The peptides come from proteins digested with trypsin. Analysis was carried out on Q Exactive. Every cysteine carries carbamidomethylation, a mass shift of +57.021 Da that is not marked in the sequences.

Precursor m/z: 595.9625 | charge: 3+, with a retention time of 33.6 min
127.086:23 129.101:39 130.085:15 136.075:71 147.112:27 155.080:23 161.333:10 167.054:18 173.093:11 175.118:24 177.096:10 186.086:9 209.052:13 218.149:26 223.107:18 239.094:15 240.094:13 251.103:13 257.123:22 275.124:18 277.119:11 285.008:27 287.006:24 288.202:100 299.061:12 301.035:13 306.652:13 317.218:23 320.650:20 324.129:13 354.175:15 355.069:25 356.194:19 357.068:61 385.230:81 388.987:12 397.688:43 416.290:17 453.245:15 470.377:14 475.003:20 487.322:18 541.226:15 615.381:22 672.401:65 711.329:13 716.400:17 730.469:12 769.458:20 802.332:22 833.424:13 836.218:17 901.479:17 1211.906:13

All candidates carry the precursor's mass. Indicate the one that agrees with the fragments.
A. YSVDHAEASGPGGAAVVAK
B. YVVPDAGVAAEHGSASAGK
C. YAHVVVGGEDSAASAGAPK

Pick A, YSVDHAEASGPGGAAVVAK. b and y ions matched: 11 for A, 1 for B and 1 for C.

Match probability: 99%
Peaks accounted for:
* 147.112 = y1
* 218.149 = y2
* 317.218 = y3
* 416.290 = y4
* 487.322 = y5
* 615.381 = y7
* 672.401 = y8
* 769.458 = y9
* 385.230 = y9^2+
* 251.103 = b2
* 802.332 = b7
* 129.101 = y1-18
* 130.085 = y1-17
* 223.107 = a2
* 186.086 = internal-GGA
* 257.123 = internal-GGAA
* 324.129 = internal-DHA
* 354.175 = internal-PGGAA
* 453.245 = internal-PGGAAV
* 136.075 = imm(Y)